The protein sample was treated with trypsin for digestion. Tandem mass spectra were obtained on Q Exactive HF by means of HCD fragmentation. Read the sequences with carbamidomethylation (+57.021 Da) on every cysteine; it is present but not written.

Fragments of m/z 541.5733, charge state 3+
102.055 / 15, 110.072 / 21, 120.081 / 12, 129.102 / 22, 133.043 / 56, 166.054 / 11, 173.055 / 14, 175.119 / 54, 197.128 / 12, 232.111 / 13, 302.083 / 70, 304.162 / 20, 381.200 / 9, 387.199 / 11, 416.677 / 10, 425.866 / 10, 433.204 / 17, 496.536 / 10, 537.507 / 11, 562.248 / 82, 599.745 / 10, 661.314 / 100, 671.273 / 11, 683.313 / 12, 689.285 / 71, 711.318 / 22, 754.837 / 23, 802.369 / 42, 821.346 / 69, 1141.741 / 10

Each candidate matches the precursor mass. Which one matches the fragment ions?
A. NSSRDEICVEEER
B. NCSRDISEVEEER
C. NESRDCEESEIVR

Select A (NSSRDEICVEEER).

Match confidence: near certain, 99%
Marked peaks:
m/z 102.06: immonium E
m/z 133.04: immonium C(cam)
m/z 175.12: y1
m/z 304.16: y2
m/z 433.20: y3
m/z 562.25: y4
m/z 661.31: y5
m/z 671.27: b6-H2O
m/z 689.29: b6
m/z 711.32: y11++
m/z 754.84: y12++
m/z 802.37: b7
m/z 821.35: y6